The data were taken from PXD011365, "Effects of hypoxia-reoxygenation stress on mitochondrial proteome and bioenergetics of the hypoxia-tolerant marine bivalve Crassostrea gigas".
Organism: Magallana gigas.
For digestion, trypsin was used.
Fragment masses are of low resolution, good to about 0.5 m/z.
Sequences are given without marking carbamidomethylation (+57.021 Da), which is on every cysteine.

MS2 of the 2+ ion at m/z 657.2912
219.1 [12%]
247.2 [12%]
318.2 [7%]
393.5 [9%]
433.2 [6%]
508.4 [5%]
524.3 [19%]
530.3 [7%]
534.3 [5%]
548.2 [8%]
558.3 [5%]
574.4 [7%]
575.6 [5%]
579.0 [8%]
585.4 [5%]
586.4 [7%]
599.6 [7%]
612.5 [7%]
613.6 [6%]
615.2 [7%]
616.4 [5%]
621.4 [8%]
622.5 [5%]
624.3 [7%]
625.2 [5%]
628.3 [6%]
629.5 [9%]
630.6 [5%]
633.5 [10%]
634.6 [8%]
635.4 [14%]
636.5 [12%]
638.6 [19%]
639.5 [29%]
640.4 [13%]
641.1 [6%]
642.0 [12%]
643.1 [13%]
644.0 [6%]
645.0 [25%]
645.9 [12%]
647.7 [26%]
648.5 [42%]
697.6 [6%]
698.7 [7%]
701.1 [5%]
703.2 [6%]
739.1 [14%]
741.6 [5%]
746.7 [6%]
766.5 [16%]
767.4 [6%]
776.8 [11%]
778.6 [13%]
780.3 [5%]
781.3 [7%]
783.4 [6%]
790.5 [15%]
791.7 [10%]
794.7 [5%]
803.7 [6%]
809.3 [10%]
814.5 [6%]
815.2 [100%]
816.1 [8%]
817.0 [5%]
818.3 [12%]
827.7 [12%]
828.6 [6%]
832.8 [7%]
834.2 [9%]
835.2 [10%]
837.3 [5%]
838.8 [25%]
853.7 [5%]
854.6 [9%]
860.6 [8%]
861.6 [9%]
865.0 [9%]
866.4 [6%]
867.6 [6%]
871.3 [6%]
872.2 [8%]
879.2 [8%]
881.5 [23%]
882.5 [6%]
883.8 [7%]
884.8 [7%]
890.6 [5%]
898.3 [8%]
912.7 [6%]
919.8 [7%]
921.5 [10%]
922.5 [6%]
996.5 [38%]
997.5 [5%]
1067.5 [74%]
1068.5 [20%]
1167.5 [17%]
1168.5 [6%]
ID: DMADDIEMFVK [0.99]
Mods: none
Chemical formula: C56H88N12O20S2
Theoretical neutral mass: 1312.5679 Da
Error: -0.1 ppm
Intensity explained: 29%
Bond coverage: 7 of 10
Protein: Dedicator of cytokinesis protein 4 (CGI_10012864, K1Q5Z2)
Protein positions: 795-805
Taxon: Magallana gigas
Identified fragments:
- 524.3: y4
- 766.5: y6 +IE
- 881.5: y7 +D
- 996.5: y8 +D
- 1067.5: y9 +A
- 534.3: y9(2+)
- 247.2: b2 +DM
- 433.2: b4 +AD
- 548.2: b5 +D
- 790.5: b7 +IE
- 921.5: b8 +M
- 1167.5: b10 +FV
- 219.1: a2
- 648.5: precursor-H2O(2+)
- 767.4: y6 13C
- 882.5: y7 13C
- 922.5: b8 13C
- 997.5: y8 13C
- 1168.5: b10 13C